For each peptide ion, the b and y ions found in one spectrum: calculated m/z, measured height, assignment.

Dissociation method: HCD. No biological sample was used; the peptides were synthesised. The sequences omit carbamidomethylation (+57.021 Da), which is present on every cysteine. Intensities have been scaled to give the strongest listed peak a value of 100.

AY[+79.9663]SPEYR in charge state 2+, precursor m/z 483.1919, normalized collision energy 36
175.119 30 y1
282.642 18 y4++
315.074 71 b2
338.182 80 y2
402.106 11 b3
467.225 14 y3
564.278 76 y4
651.310 100 y5
894.339 26 y6

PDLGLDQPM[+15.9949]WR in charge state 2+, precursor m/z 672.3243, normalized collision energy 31
175.119 22 y1
213.087 100 b2
326.171 30 b3
361.198 6 y2
383.193 22 b4
496.277 9 b5
566.284 7 y9++
605.286 50 y4
611.304 19 b6
733.345 44 y5
739.362 7 b7
848.372 45 y6
961.456 17 y7
1018.477 53 y8
1131.562 24 y9
1246.589 19 y10

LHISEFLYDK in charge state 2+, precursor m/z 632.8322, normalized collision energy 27
147.113 6 y1
251.150 100 b2
262.140 11 y2
364.234 29 b3
425.203 12 y3
451.266 2 b4
538.287 4 y4
576.290 70 y9++
580.309 3 b5
685.356 6 y5
727.377 6 b6
814.398 4 y6
840.461 7 b7
901.430 44 y7
1003.525 3 b8
1014.514 75 y8
1118.552 3 b9
1151.573 1 y9